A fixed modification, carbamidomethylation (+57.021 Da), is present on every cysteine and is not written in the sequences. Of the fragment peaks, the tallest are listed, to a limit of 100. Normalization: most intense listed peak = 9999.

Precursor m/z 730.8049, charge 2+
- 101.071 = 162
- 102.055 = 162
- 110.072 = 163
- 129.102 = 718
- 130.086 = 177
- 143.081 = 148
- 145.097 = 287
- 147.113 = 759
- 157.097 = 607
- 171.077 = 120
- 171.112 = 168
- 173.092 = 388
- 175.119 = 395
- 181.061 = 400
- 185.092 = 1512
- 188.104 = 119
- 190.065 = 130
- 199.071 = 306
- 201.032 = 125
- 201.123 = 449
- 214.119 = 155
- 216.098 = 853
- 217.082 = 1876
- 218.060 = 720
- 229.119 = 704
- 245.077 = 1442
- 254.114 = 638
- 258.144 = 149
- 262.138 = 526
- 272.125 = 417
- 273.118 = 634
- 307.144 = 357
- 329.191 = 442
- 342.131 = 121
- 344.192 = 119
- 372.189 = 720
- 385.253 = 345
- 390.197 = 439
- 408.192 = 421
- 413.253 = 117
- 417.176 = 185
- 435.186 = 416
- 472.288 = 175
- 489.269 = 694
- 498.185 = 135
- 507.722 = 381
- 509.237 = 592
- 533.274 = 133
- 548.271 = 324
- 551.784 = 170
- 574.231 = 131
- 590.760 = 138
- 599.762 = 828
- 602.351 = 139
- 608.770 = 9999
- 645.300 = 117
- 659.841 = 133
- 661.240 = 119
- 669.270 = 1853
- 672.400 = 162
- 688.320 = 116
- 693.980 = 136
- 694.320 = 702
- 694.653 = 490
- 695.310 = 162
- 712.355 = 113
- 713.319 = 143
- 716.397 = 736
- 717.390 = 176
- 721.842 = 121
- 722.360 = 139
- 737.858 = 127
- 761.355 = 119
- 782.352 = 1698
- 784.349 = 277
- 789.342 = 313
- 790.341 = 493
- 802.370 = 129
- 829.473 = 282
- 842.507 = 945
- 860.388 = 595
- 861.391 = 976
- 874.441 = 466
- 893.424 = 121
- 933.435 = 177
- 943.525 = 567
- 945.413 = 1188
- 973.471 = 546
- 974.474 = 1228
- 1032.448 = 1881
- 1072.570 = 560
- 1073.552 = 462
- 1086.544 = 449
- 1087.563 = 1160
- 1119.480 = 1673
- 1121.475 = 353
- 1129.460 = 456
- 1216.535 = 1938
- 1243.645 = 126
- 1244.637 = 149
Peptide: DEPSSYICTTCK
Estimated probability: 99%
Modifications: only the fixed ones | Elemental formula: C59H93N15O24S2 | Explained intensity: 56% | Protein match: B-cell lymphoma/leukemia 11B (BCL11B, Q9C0K0) | Residues: 216-227 | Precursor neutral mass: 1459.595 Da | Order taken from the database: D1-E2
Peak identities: 147.113 (y1), 307.144 (y2), 408.192 (y3), 509.237 (y4), 669.270 (y5), 782.352 (y6), 945.413 (y7), 1032.448 (y8), 1119.480 (y9), 1216.535 (y10), 608.770 (y10^2+), 245.077 (b2), 342.131 (b3), 129.102 (y1-H2O), 130.086 (y1-NH3), 507.722 (y8-H2O^2+), 599.762 (y10-H2O^2+), 498.185 (b5-H2O), 661.240 (b6-H2O), 217.082 (a2), 157.097 (int. PS-CO), 185.092 (int. PS), 254.114 (int. PSS-H2O), 272.125 (int. PSS), 435.186 (int. PSSY), 548.271 (int. PSSYI), 102.055 (E immonium)

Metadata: The sample is from Homo sapiens. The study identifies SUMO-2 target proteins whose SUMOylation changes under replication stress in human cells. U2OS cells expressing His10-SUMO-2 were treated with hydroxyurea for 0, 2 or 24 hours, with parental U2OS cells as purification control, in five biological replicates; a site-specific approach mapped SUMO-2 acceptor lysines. Proteolytic enzyme: trypsin. MS2 fragmentation method: HCD.